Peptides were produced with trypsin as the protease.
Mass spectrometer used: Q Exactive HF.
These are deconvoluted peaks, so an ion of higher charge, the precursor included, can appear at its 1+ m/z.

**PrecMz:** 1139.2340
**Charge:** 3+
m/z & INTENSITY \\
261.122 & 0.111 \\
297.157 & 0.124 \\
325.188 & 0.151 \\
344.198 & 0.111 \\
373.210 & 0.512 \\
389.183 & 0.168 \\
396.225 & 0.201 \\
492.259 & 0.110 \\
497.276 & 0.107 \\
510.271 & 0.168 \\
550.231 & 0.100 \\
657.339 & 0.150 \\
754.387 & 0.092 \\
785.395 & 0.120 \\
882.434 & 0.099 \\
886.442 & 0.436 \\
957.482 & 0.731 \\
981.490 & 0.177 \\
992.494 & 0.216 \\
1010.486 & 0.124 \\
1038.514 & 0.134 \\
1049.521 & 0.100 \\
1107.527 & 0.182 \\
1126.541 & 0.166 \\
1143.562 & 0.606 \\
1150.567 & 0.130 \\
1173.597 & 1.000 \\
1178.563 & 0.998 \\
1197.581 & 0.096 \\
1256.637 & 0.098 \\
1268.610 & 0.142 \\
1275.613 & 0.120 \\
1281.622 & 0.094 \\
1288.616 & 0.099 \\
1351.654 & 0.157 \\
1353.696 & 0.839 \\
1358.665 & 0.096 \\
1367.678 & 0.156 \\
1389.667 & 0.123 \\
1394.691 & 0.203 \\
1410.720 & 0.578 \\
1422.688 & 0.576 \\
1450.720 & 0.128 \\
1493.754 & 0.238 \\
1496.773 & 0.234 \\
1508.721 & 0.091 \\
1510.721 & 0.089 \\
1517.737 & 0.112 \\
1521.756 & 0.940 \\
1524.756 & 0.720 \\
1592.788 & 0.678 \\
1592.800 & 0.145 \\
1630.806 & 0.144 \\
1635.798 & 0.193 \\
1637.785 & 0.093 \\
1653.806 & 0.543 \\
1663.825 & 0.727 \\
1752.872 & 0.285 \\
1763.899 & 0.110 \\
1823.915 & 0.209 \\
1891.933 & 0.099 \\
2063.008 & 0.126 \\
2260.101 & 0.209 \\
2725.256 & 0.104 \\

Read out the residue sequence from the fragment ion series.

Precursor (3+) at m/z 1139.2340: neutral mass 3414.680 Da.

With water plus a proton (19.018) as the starting point, the y ladder from the C-terminus reads:
y 373.210: +354.192 = an unresolved gap
y 510.271: +137.061 = H
y 657.339: +147.068 = F
y 785.395: +128.056 = Q
y 886.442: +101.047 = T
y 957.482: +71.040 = A
y 1143.562: +186.080 = W
y 1256.637: +113.075 = L/I
y 1353.696: +97.059 = P
y 1410.720: +57.024 = G
y 1524.756: +114.036 = N
y 1653.806: +129.050 = E
y 1752.872: +99.066 = V
y 1823.915: +71.043 = A
Spacing between the final y ion and MH+: 1591.77 = an unresolved gap

b ladder as read from the N-terminus, with a proton (1.007) as the base:
b 297.157: +296.150 = an unresolved gap
b 396.225: +99.068 = V
b 497.276: +101.051 = T
b 754.387: +257.111 = tentatively A + W, or E + Q, order unknown
b 992.494: +238.107 = tentatively H + T, order unknown
b 1049.521: +57.027 = G
b 1178.563: +129.042 = E
b 1275.613: +97.050 = P
b 1422.688: +147.075 = F
b 1521.756: +99.068 = V
b 1592.788: +71.032 = A
b 1663.825: +71.037 = A
b 1891.933: +228.108 = tentatively D + L/I, or E + V, or M + P, order unknown
b 2063.008: +171.075 = tentatively G + N, order unknown

Partial sequence: {296.150}VT{257.111}{238.107}GEPFVAAVENGPLWATQFH{354.192}. L stands for leucine or isoleucine, which have the same mass.

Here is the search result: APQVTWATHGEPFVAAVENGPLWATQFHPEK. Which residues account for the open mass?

APQ accounts for the 296.150 gap (calc. 296.148).
WA accounts for the 257.111 gap (calc. 257.116).
TH accounts for the 238.107 gap (calc. 238.107).
PEK accounts for the 354.192 gap (calc. 354.190).
Total: 3414.679 Da calculated, 3414.680 Da from the precursor.

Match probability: 99%
Identified fragments: [(297.157, "b3"), (325.188, "internal PQV"), (344.198, "internal PFV"), (373.210, "y3"), (396.225, "b4"), (492.259, "y4-H2O"), (497.276, "b5"), (510.271, "y4"), (657.339, "y5"), (754.387, "b7"), (785.395, "y6"), (886.442, "y7"), (957.482, "y8"), (992.494, "b9"), (1049.521, "b10"), (1126.541, "y9-NH3"), (1143.562, "y9"), (1150.567, "a11"), (1178.563, "b11"), (1256.637, "y10"), (1275.613, "b12"), (1353.696, "y11"), (1358.665, "y25-NH3++"), (1394.691, "a13"), (1410.720, "y12"), (1422.688, "b13"), (1493.754, "a14"), (1521.756, "b14"), (1524.756, "y13"), (1592.788, "b15"), (1635.798, "y14-H2O"), (1653.806, "y14"), (1663.825, "b16"), (1752.872, "y15"), (1823.915, "y16"), (1891.933, "b18"), (2063.008, "b20")]